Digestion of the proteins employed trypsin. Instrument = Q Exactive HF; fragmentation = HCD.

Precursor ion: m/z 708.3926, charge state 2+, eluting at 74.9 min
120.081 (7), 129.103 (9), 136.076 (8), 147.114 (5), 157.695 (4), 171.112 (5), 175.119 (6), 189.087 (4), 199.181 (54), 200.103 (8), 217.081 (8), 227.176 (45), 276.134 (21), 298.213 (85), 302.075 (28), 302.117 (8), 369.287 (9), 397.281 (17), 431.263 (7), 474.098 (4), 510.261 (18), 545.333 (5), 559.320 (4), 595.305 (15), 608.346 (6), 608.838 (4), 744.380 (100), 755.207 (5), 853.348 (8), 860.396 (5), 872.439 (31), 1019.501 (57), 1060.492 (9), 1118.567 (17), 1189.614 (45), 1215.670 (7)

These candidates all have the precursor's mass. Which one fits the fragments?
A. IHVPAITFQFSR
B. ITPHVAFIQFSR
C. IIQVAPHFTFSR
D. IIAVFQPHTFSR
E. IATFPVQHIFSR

Select D (IIAVFQPHTFSR). How many b and y ions match? 1 for A, 1 for B, 5 for C, 11 for D and 1 for E.

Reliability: 99%
Assignments:
imm(F) 120.081
AV internal 171.112
y1 175.119
a2 199.181
b2 227.176
FQ internal 276.134
b3 298.213
a4 369.287
b4 397.281
IAVF internal 431.263
y4 510.261
y10^2 595.305
y6 744.380
y7 872.439
y8 1019.501
y9 1118.567
y10 1189.614